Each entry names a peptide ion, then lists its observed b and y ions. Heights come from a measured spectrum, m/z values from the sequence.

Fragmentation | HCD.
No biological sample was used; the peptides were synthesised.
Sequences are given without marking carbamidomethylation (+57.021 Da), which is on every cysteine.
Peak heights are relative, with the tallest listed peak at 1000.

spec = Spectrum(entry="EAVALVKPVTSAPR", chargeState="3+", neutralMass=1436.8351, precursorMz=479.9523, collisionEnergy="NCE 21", peak_mz=[201.087, 215.624, 266.148, 272.172, 300.155, 343.209, 364.208, 371.193, 428.256, 430.241, 477.790, 484.277, 531.289, 534.332, 569.851, 583.345, 619.385, 630.357, 654.904, 727.410, 855.505], intensity=[134, 16, 53, 43, 53, 39, 120, 19, 313, 162, 446, 29, 155, 573, 1000, 9, 363, 18, 30, 279, 18], label=["b2", "y4++", "y5++", "y2", "b3", "y3", "y7++", "b4", "y8++", "y4", "y9++", "b5", "y5", "y10++", "y11++", "b6", "y12++", "y6", "y13++", "y7", "y8"])

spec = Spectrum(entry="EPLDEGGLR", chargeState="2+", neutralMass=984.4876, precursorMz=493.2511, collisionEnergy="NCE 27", peak_mz=[175.119, 227.103, 288.203, 323.661, 340.187, 345.224, 380.203, 402.246, 428.730, 455.214, 531.289, 646.315, 759.400, 856.452], intensity=[92, 20, 40, 4, 3, 121, 159, 1000, 205, 4, 625, 878, 422, 8], label=["y1", "b2", "y2", "y6++", "b3", "y3", "y7++", "y4", "y8++", "b4", "y5", "y6", "y7", "y8"])

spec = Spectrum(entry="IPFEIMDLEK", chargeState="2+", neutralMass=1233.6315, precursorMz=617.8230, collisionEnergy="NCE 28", peak_mz=[147.113, 211.144, 276.155, 358.213, 389.239, 487.255, 504.266, 512.755, 561.281, 600.339, 635.307, 748.391, 846.407, 877.434, 1024.502, 1121.555], intensity=[59, 69, 18, 19, 46, 54, 28, 17, 1000, 15, 88, 125, 49, 216, 338, 182], label=["y1", "b2", "y2", "b3", "y3", "b4", "y4", "y8++", "y9++", "b5", "y5", "y6", "b7", "y7", "y8", "y9"])

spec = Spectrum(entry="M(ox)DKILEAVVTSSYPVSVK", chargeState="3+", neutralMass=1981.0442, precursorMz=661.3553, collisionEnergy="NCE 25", peak_mz=[147.113, 246.181, 333.213, 391.165, 409.210, 433.735, 458.744, 484.258, 504.249, 508.278, 529.334, 533.793, 558.802, 617.333, 692.398, 746.375, 779.430, 817.412, 866.462, 916.481, 918.477, 967.509, 1015.549, 1066.578, 1116.597, 1165.646], intensity=[53, 13, 74, 15, 406, 13, 573, 118, 14, 342, 357, 61, 344, 44, 318, 86, 502, 631, 722, 873, 34, 1000, 229, 316, 18, 12], label=["y1", "y2", "y3", "b3", "b7++", "y8++", "b8++", "y9++", "b4", "b9++", "y5", "y10++", "b10++", "b5", "y6", "b6", "y7", "b7", "y8", "b8", "b17++", "y9", "b9", "y10", "b10", "y11"])

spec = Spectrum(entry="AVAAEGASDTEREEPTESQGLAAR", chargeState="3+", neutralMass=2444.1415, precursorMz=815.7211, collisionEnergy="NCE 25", peak_mz=[171.113, 175.119, 242.150, 244.153, 246.156, 313.187, 317.193, 351.698, 442.230, 487.299, 499.251, 515.270, 570.288, 579.773, 615.357, 644.294, 644.312, 657.320, 702.389, 708.815, 722.363, 772.347, 786.884, 807.866, 831.432, 837.408, 894.922, 932.480, 938.438, 973.956, 1002.467, 1008.443, 1029.532, 1066.988, 1102.507, 1138.025, 1158.539, 1158.575, 1287.581, 1416.624], intensity=[435, 26, 509, 9, 22, 213, 46, 11, 134, 65, 56, 257, 72, 13, 35, 24, 24, 22, 83, 69, 46, 13, 30, 29, 54, 143, 124, 36, 425, 288, 1000, 15, 178, 563, 385, 566, 24, 24, 13, 70], label=["b2", "y1", "b3", "y5++", "y2", "b4", "y3", "y7++", "b5", "y5", "b6", "y10++", "b7", "b12++", "y6", "b13++", "y12++", "b8", "y7", "b14++", "y13++", "b9", "y14++", "b16++", "y8", "y15++", "y16++", "y9", "y17++", "y18++", "y19++", "b20++", "y10", "y20++", "y21++", "y22++", "b12", "y11", "b13", "b14"])

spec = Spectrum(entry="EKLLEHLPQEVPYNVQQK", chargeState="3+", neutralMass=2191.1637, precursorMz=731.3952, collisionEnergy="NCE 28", peak_mz=[147.113, 258.145, 371.229, 403.230, 438.732, 488.267, 502.298, 544.809, 609.330, 658.864, 665.344, 721.886, 750.414, 779.405, 790.415, 863.499, 876.457, 968.020, 975.526, 1104.568, 1217.652, 1316.721, 1329.680], intensity=[120, 41, 23, 21, 403, 28, 40, 39, 340, 294, 198, 139, 44, 93, 70, 328, 1000, 40, 79, 116, 36, 98, 34], label=["y1", "b2", "b3", "y3", "y7++", "y8++", "y4", "b9++", "b10++", "b11++", "y11++", "y12++", "b6", "y6", "y13++", "b7", "y7", "y16++", "y8", "y9", "b10", "b11", "y11"])